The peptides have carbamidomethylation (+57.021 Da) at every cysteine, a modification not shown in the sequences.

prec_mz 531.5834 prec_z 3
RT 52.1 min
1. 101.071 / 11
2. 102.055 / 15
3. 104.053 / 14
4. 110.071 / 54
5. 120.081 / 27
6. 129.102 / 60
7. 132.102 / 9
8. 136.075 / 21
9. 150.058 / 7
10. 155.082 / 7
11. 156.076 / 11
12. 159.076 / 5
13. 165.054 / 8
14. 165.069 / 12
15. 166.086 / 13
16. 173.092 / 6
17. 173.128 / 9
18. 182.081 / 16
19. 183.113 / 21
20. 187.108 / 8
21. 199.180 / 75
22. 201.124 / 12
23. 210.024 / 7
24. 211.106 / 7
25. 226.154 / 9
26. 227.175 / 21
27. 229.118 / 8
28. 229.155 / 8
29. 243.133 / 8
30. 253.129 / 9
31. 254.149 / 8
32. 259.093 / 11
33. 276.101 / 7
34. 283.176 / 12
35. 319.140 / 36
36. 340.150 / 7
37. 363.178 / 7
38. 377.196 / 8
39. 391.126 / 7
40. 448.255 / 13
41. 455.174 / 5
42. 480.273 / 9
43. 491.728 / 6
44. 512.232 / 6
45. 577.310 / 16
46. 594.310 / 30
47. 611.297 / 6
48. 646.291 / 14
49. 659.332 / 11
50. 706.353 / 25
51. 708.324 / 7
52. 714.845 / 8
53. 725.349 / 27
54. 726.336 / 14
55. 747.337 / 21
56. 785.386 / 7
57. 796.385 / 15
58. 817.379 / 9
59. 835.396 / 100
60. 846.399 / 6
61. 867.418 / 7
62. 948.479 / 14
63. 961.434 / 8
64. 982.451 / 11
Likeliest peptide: M(+15.99)QDLKDVTNNVHY (very strong, 99%)
Molecular formula: C67H105N19O24S
Error: -1.1 ppm
Backbone bonds with an ion: 8 of 12
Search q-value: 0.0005
Protein match: Septin-7 (SEPTIN7, Q16181)
Precursor neutral mass: 1591.728 Da
Residues whose order the peaks leave open: M1-Q2, L4-K5, N9-V11
Interpreted peaks:
mz,ion
182.081,y1
319.140,y2
646.291,y5
961.434,y8
659.332,y11^2
276.101,b2
391.126,b3
747.337,b6
846.399,b7
714.845,y12-NH3^2
101.071,imm Q
104.053,imm M
110.071,imm H
136.075,imm Y

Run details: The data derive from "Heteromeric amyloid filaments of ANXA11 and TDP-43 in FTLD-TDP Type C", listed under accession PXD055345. Sampled organism(s): Homo sapiens. Sample conditions: material: prefrontal cortex, sarkosyl-insoluble filament extract; clinical group: FTLD-TDP type C; extract: sarkosyl-insoluble, chymotrypsin digest; fraction: 2. Digestion was done with chymotrypsin. Which instrument and fragmentation? Q Exactive Plus and HCD.